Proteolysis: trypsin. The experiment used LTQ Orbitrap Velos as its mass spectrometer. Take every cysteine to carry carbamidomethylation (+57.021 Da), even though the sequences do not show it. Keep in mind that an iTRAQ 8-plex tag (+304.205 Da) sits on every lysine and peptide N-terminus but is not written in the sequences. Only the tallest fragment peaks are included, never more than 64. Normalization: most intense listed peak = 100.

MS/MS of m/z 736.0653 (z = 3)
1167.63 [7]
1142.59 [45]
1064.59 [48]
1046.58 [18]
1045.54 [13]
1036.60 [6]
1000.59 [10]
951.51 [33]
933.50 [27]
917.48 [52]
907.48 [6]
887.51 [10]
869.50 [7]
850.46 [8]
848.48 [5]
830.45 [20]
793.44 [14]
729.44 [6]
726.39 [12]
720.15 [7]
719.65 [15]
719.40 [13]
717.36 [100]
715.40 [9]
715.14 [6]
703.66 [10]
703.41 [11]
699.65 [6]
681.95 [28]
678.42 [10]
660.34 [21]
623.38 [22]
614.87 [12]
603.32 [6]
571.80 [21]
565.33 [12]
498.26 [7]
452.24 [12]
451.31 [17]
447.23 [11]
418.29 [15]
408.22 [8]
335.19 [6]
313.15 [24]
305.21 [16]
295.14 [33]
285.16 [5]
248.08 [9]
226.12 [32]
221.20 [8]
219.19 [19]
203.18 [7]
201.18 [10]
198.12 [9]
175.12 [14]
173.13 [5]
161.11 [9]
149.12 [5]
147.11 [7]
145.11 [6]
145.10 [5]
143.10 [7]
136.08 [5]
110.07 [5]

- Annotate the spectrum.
  175.12 -> y1 +R, 447.23 -> y4 +GQS, 603.32 -> y6 +GV, 660.34 -> y7 +G, 717.36 -> y8 +G, 830.45 -> y9 +I, 917.48 -> y10 +S, 1045.54 -> y11 +Q, 1142.59 -> y12 +P, 571.80 -> y12²⁺, 452.24 -> b1 +M[Oxidation], 565.33 -> b2 +L, 678.42 -> b3 +L, 793.44 -> b4 +D, 850.46 -> b5 +G, 951.51 -> b6 +T, 1064.59 -> b7 +L, 887.51 -> b6-CH4SO, 933.50 -> b6-H2O, 1000.59 -> b7-CH4SO, 1046.58 -> b7-H2O, 1036.60 -> a7, 198.12 -> internal-PQ-CO, 226.12 -> internal-PQ, 285.16 -> internal-VGQ, 295.14 -> internal-PQS-H2O, 313.15 -> internal-PQS, 305.21 -> cleaved tag

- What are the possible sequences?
  M[Oxidation]LLDGTLPQSIGGGVGQSR
Match confidence: firm

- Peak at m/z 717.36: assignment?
  The ion y8 gives the peak at m/z 717.36; it corresponds to the last 8 residues (GGGVGQSR), charge 1+.

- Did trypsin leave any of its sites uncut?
  Count: 0.